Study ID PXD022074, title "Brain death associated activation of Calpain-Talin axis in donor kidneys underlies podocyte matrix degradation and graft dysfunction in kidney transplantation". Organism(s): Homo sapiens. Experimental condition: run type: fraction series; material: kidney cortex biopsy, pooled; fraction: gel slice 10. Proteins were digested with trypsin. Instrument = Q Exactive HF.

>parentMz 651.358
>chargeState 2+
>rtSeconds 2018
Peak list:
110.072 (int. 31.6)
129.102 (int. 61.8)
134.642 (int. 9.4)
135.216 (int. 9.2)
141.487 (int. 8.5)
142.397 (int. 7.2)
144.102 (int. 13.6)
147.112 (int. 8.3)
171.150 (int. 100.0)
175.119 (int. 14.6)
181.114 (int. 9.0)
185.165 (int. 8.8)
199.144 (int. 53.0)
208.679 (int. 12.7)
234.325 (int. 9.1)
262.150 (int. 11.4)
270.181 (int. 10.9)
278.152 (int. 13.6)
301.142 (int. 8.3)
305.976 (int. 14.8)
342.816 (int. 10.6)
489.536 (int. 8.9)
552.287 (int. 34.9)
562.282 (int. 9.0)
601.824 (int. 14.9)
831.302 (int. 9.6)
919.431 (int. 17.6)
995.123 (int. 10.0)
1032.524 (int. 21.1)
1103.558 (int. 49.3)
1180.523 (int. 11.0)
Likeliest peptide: VVALDKNFHMK
Estimated confidence: confident
PTMs: none
Chemical formula: C59H96N16O15S
Theoretical neutral mass: 1300.6962 Da
Intensity explained: 70%
From protein: Zyxin (ZYX, Q15942)
Location: 523-533
Measured neutral mass: 1300.701 Da
Fragment ions:
- a2, 171.15
- y1-H2O, 129.10
- b2, 199.14
- y9, 1103.56
- y9++, 552.29
- Imm-H, 110.07
- y8, 1032.52
- y7, 919.43
- y10++, 601.82
- y2, 278.15
- b3, 270.18
- y4, 562.28
- y1, 147.11